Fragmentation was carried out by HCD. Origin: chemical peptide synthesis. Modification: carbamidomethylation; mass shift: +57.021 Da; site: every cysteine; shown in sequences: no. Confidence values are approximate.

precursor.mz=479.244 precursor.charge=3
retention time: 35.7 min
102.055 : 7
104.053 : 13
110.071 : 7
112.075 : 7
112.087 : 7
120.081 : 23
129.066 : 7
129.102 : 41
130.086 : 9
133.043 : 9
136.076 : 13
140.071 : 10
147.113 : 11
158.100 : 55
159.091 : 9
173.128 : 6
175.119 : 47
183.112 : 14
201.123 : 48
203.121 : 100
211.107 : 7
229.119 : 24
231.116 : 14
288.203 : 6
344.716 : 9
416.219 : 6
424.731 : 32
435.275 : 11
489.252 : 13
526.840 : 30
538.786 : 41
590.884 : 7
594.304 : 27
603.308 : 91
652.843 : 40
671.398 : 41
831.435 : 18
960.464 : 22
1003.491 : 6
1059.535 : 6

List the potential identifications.
  MVEVECPRFLR 99%

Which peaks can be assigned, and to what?
102.055 (imm E); 104.053 (imm M); 112.087 (imm R-NH3); 120.081 (imm F); 133.043 (imm C(cam)); 175.119 (y1); 201.123 (int VE-CO); 203.121 (a2); 211.107 (int VE-H2O); 229.119 (int VE); 231.116 (b2); 288.203 (y2); 344.716 (y5++); 416.219 (y6-NH3++); 424.731 (y6++); 435.275 (y3); 489.252 (y7++); 538.786 (y8++); 594.304 (y9-H2O++); 603.308 (y9++); 652.843 (y10++); 671.398 (y5-NH3); 831.435 (y6-NH3); 960.464 (y7-NH3); 1059.535 (y8-NH3)